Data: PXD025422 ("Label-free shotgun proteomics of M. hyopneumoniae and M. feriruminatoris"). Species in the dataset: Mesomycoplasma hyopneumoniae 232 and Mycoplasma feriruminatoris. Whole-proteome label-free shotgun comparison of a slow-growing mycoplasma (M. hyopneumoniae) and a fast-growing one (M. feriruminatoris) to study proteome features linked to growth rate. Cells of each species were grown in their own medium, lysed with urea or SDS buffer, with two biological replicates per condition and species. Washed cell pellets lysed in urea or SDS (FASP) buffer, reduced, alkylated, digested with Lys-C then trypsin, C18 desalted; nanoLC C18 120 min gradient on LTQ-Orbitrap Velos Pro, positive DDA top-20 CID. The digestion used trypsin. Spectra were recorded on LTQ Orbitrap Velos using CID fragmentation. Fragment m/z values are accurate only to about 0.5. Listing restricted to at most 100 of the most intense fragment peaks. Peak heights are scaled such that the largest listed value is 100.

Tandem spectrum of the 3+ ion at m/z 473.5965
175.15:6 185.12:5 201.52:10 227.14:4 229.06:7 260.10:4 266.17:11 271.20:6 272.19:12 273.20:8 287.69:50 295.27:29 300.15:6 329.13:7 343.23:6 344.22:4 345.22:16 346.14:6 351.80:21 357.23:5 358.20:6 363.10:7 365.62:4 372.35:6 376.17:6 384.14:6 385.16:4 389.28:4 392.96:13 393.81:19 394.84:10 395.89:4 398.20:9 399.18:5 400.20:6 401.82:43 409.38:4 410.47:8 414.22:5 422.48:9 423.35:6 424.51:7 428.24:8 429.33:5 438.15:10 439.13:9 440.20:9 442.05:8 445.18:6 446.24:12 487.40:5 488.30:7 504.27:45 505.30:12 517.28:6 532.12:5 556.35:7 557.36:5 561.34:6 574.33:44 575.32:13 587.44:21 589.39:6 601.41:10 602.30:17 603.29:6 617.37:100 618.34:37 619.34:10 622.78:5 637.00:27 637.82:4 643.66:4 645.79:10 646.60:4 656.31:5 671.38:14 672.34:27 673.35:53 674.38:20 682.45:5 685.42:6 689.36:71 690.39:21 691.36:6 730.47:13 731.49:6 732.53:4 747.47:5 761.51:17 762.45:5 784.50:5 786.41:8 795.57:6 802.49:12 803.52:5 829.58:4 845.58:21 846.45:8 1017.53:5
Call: AREFILDGDRVK
ID confidence: 99%
Next best: none found
Modified residues: none
Theoretical neutral mass: 1417.7678 Da
Precursor error: -0.1 ppm
Intensity explained: 51%
Cleavages seen: 9 of 11
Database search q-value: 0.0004
Source protein: Translation initiation factor IF-3 (infC, Q601E6)
Organism: Mesomycoplasma hyopneumoniae
Peaks accounted for:
287.69 y5^2
345.22 y6^2
357.23 b3
398.20 y10^3
401.82 y7^2
504.27 b4
505.30 b4+i
517.28 y4
556.35 y5-18
574.33 y5
575.32 y5+i
587.44 b10^2 or y10-18^2
617.37 b5
618.34 b5+i
637.00 b11^2
671.38 y6-18
672.34 y6-17
689.36 y6
690.39 y6+i
730.47 b6
731.49 b6+i
802.49 y7
803.52 y7+i
845.58 b7
846.45 b7+i
1017.53 b9